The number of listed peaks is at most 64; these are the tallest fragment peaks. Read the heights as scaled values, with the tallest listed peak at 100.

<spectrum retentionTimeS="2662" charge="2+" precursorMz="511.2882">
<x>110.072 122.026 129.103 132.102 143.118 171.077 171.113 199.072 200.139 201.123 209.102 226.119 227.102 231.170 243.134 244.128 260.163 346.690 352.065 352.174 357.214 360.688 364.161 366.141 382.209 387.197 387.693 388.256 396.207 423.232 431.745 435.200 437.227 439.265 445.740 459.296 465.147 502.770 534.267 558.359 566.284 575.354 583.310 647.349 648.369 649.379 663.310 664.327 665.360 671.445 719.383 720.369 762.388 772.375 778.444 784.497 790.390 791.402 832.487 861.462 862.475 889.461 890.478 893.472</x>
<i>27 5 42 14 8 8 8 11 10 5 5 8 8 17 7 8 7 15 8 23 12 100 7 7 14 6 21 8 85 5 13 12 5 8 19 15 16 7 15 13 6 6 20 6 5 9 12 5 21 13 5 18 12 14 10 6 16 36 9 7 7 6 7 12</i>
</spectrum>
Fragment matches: {"y1 +L": 132.102, "y2 +V": 231.170, "y4 +HA": 439.265, "y6 +PE": 665.360, "y7 +L": 778.444, "y8 +D": 893.472, "b2 +KD": 244.128, "b3 +L": 357.214, "b5 +PE": 583.310, "b6 +H": 720.369, "b6(2+)": 360.688, "b7 +A": 791.402, "b7(2+)": 396.207, "b8 +V": 890.478, "b8(2+)": 445.740, "y6-H2O": 647.349, "b2-H2O": 226.119, "b2-NH3": 227.102, "b5-NH3": 566.284, "b6-NH3(2+)": 352.174, "b7-H2O(2+)": 387.197, "b7-NH3(2+)": 387.693, "b8-NH3(2+)": 437.227, "a8": 862.475, "precursor-NH3(2+)": 502.770, "AV-CO internal": 143.118, "AV internal": 171.113, "HA internal": 209.102, "PEH internal": 364.161, "PEHA internal": 435.200, "PEHAV internal": 534.267, "Imm-H": 110.072}
Top candidate: KDLPEHAVL - 99%
Mods: none; Molecular formula: C46H76N12O14; Calculated mass: 1020.5604 Da; Precursor error: +1.4 ppm; Measured neutral mass: 1020.562 Da

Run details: The biological source of the sample is Homo sapiens. Recorded for this sample: clinical group: acute myeloid leukemia; extract: HLA-bound peptides (immunoprecipitation). The samples were not digested with a protease. Fragmentation by HCD.